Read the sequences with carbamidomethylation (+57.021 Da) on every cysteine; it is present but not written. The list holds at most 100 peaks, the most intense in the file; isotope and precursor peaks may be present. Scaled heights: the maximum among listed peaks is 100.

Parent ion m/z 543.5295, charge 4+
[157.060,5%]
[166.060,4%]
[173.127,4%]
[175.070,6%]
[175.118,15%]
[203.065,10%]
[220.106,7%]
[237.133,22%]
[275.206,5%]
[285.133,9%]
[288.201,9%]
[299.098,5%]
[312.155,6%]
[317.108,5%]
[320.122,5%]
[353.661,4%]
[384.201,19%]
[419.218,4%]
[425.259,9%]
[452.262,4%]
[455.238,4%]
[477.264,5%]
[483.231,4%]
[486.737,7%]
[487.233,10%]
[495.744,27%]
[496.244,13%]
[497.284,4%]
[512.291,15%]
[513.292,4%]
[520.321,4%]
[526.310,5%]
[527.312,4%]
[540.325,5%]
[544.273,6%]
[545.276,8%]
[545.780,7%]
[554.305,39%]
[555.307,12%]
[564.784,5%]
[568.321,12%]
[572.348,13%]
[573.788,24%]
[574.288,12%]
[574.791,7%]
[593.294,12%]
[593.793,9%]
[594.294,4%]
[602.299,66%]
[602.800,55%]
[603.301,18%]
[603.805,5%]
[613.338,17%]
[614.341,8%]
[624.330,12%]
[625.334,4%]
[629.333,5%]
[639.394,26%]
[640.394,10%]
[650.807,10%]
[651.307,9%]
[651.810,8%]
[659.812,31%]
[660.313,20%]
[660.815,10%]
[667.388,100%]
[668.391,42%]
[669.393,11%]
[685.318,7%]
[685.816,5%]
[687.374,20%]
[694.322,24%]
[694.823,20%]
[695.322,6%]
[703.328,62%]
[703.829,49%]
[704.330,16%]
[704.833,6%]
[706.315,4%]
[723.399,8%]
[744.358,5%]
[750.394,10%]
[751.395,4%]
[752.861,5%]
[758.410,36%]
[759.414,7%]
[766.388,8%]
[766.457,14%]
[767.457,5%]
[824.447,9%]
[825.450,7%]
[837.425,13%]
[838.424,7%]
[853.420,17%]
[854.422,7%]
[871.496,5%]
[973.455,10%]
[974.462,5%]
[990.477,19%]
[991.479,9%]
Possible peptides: {"VHFLGLVSDGGVH[Oxidation]SHTSHLR": "80%", "VHFLGLVSDGGVHSH[Oxidation]TSHLR": "5%"}
Protein: 2,3-bisphosphoglycerate-independent phosphoglycerate mutase (gpmI, A5FJ26) | Location: 110-129 | Organism: Flavobacterium johnsoniae
Peaks accounted for (top candidate):
175.070: SD-CO internal
175.118: y1
203.065: SD internal
237.133: b2
285.133: HF internal
288.201: y2
317.108: SDGG internal
384.201: b3
419.218: y7²⁺
425.259: y3
455.238: HFLG internal
486.737: y8-H2O²⁺
487.233: y8-NH3²⁺
495.744: y8²⁺
496.244: y8²⁺ isotope
497.284: b4
512.291: y4
513.292: y4 isotope
526.310: a5
545.276: y9²⁺
545.780: y9²⁺ isotope
554.305: b5
555.307: b5 isotope
564.784: y10-H2O²⁺
573.788: y10²⁺
574.288: y10²⁺ isotope
574.791: y10²⁺ 2nd isotope
593.294: y11-H2O²⁺
593.793: y11-H2O²⁺ isotope
594.294: y11-H2O²⁺ 2nd isotope
602.299: y11²⁺
602.800: y11²⁺ isotope
603.301: y11²⁺ 2nd isotope
603.805: y11²⁺ 3rd isotope
613.338: y5
614.341: y5 isotope
639.394: a6
640.394: a6 isotope
650.807: y12-H2O²⁺
651.307: y12-H2O²⁺ isotope
651.810: y12-H2O²⁺ 2nd isotope
659.812: y12²⁺
660.313: y12²⁺ isotope
660.815: y12²⁺ 2nd isotope
667.388: b6
668.391: b6 isotope
669.393: b6 2nd isotope
694.322: y13-H2O²⁺
694.823: y13-H2O²⁺ isotope
695.322: y13-H2O²⁺ 2nd isotope
703.328: y13²⁺
703.829: y13²⁺ isotope
704.330: y13²⁺ 2nd isotope
704.833: y13²⁺ 3rd isotope
750.394: y6
751.395: y6 isotope
752.861: y14²⁺
766.457: b7
767.457: b7 isotope
837.425: y7
838.424: y7 isotope
973.455: y8-NH3
974.462: y8-NH3 isotope
990.477: y8
991.479: y8 isotope

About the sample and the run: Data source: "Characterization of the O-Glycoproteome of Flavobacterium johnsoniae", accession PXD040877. The sample is from Flavobacterium johnsoniae UW101. Experimental condition: strain: UW101; material: soluble fraction; extract: SDS-PAGE gel bands, trypsin digest. Digestion of the proteins employed trypsin. Analysis was carried out on Orbitrap Fusion Lumos.